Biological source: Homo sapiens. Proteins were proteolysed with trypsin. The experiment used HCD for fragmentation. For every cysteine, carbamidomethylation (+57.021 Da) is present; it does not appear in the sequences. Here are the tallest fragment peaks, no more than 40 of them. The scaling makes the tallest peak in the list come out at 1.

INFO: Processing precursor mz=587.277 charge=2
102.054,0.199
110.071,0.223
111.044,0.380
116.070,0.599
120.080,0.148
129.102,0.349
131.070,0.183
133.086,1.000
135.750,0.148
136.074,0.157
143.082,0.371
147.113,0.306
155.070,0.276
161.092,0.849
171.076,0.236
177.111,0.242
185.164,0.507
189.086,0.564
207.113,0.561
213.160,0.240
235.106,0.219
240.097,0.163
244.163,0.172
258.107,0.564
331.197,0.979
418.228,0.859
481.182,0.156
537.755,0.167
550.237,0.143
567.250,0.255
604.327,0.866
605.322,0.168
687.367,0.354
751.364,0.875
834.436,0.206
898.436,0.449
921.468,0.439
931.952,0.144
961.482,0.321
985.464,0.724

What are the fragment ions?
147.11 is y1 | 331.20 is y3 | 418.23 is y4 | 604.33 is y6 | 751.36 is y7 | 898.44 is y8 | 985.46 is y9 | 189.09 is b2 | 129.10 is y1-H2O | 687.37 is y7-CH4SO | 834.44 is y8-CH4SO | 921.47 is y9-CH4SO | 171.08 is b2-H2O | 258.11 is b3-H2O | 161.09 is a2 | 207.11 is int. SF-CO | 235.11 is int. SF | 120.08 is immonium F

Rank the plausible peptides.
STSFM(+15.99)SVSPSK
Certainty: 99%

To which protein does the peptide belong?
DEP domain-containing mTOR-interacting protein (DEPTOR, Q8TB45), residues 258 to 268.

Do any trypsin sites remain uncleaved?
No missed sites.

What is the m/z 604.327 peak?
m/z 604.327 = y6; the last 6 residues (SVSPSK), charge 1+.

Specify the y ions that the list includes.
y1, y3, y4, y6, y7, y8 and y9.